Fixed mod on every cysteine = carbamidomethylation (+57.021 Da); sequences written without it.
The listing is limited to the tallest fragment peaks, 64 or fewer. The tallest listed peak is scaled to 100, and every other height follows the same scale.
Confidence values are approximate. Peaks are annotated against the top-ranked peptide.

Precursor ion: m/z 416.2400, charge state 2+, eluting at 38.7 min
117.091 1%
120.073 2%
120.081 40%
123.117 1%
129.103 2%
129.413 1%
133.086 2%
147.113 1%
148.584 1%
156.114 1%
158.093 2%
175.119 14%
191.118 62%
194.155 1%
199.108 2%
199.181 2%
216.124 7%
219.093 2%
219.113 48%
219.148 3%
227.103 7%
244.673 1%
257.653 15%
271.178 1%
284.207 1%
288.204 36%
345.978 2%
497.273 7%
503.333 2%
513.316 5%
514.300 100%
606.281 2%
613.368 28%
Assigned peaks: Imm-F (120.08); y1-NH3 (158.09); y1 (175.12); a2 (191.12); PQ(+0.98)-CO internal (199.11); b2 (219.11); PQ(+0.98) internal (227.10); y4++ (257.65); y2-NH3 (271.18); y2 (288.20); y4-NH3 (497.27); y4 (514.30); y5 (613.37)
Sequences that fit:
1. AFVPQ(+0.98)LR - very likely
Modifications: deamidation on Q5; Elemental formula: C39H62N10O10; Calculated mass: 830.4650 Da; Mass error: +0.5 ppm; Explained intensity: 89%; Backbone bonds with an ion: 4 of 6; Neutral mass: 830.465 Da

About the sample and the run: The material is from Homo sapiens. Digest: trypsin. Note that fragmentation was by HCD.